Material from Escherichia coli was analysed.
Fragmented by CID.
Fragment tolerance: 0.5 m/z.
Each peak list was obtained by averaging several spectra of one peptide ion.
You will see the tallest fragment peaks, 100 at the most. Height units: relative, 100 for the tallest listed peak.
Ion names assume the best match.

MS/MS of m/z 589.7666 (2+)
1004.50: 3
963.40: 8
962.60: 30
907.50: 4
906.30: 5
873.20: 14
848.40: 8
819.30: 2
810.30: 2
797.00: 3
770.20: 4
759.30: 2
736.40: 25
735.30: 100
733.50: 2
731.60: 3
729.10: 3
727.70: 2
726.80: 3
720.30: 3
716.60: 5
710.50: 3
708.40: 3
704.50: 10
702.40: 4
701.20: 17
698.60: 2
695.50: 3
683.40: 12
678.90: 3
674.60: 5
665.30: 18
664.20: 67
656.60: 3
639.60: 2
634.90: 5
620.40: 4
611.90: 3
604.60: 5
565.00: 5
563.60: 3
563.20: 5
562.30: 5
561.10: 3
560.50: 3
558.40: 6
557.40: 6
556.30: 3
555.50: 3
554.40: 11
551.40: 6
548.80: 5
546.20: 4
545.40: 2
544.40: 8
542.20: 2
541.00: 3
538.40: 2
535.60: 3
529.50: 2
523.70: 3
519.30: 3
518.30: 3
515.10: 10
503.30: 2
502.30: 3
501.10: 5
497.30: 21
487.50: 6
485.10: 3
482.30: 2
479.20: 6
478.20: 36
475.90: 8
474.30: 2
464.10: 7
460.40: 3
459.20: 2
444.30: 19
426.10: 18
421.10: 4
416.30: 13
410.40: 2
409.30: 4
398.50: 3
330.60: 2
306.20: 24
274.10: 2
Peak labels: y2 +MR (306.20), y3 +D (421.10), y4 +G (478.20), y5 +W (664.20), y6 +A (735.30), y7 +I (848.40), y9 +GG (962.60), b3 +SEG (274.10), b5 +GI (444.30), b6 +A (515.10), b7 +W (701.20), b9 +GD (873.20), b10 +M (1004.50), b5-H2O (426.10), b6-H2O (497.30), b7-H2O (683.40), y4 iso1 (479.20), y5 iso1 (665.30), y6 iso1 (736.40), y9 iso1 (963.40)
Matches:
1. SEGGIAWGDMR [99%]
Modifications: none
Chemical formula: C49H75N15O17S
Monoisotopic mass: 1177.5186 Da
Explained intensity: 63%
Taxon: Escherichia coli
Residues whose order the peaks leave open: S1-E2